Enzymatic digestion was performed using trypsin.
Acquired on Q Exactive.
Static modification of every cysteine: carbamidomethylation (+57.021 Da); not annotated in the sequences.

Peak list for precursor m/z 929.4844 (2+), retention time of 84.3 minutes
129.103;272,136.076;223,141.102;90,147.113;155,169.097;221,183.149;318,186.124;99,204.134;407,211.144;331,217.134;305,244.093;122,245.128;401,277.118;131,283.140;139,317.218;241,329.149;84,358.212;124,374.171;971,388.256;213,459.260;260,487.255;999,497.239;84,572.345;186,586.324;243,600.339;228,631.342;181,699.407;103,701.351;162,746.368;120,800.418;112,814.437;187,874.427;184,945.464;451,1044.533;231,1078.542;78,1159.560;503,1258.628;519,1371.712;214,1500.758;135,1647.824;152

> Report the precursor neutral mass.
1856.954 Da, from (m/z − 1.00728) × 2.

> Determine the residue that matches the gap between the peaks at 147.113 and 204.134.
Difference 57.021, in line with glycine (G) (residue mass 57.021).

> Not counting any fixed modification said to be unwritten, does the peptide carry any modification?
No modifications to list.

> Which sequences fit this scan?
IPFEIVDVAQDNEALGK (secure)

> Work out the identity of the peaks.
129.103 → y1-H2O
147.113 → y1
183.149 → a2
186.124 → y2-H2O
204.134 → y2
211.144 → b2
217.134 → internal-PF-CO
244.093 → internal-QD
245.128 → internal-PF
277.118 → internal-FE
317.218 → y3
358.212 → b3
374.171 → internal-PFE
388.256 → y4
459.260 → a4
487.255 → b4
572.345 → a5
586.324 → internal-PFEIV
600.339 → b5
631.342 → y6
699.407 → b6
701.351 → internal-PFEIVD
746.368 → y7
814.437 → b7
874.427 → y8
945.464 → y9
1044.533 → y10
1159.560 → y11
1258.628 → y12
1371.712 → y13
1500.758 → y14
1647.824 → y15

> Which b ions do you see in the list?
b2, b3, b4, b5, b6 and b7.

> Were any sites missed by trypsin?
None.

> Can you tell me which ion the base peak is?
Peak m/z 487.255 -> b4: the first 4 residues (IPFE), charge 1+.

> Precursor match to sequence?
Using the theoretical m/z of 929.4833, one obtains an error of +1.2 ppm.